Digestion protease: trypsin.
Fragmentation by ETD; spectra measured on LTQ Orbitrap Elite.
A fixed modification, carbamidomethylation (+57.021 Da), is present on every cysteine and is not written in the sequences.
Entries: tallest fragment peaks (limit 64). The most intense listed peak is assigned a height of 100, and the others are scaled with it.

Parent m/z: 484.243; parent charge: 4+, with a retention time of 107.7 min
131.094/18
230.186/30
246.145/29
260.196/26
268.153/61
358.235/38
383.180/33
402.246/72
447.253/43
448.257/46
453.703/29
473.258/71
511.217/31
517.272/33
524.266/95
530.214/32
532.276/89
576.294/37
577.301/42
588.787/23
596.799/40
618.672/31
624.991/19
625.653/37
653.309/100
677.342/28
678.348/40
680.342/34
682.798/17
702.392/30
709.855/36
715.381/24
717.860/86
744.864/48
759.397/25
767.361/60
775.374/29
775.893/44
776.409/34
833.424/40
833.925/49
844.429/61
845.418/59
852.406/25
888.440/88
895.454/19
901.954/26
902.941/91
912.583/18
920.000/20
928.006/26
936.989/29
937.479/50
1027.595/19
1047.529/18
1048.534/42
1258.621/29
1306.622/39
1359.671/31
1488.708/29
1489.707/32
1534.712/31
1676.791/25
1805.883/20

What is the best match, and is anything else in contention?
#1 EVRDLEEQIETEMGKK: 99%

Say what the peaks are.
* 653.309 = z11^2
* 524.266 = z9^2
* 902.941 = c15^2
* 888.440 = c7
* 402.246 = c3
* 767.361 = z13^2
* 845.418 = z14^2
* 744.864 = c12^2
* 448.257 = z4+H
* 447.253 = z4
* 577.301 = z5+H
* 1048.534 = z9+H
* 678.348 = z6+H
* 1306.622 = z11+H
* 576.294 = z5
* 709.855 = z12^2
* 680.342 = c11^2
* 517.272 = c4
* 1489.707 = c12 M+1
* 1359.671 = c11
* 1488.708 = c12
* 1258.621 = c10
* 246.145 = c2
* 677.342 = z6
* 260.196 = z2+H
* 759.397 = c6
* 1676.791 = c14
* 588.787 = z10^2
* 131.094 = z1
* 1047.529 = z9

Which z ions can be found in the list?
z1, z4, z5, z6, z9, z10, z11, z12, z13 and z14.

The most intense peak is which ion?
The m/z 653.309 peak is z11^2, meaning the last 11 residues (EEQIETEMGKK), charge 2+.

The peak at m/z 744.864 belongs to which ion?
m/z 744.864 is identified as c12^2, representing the first 12 residues (EVRDLEEQIETE), charge 2+.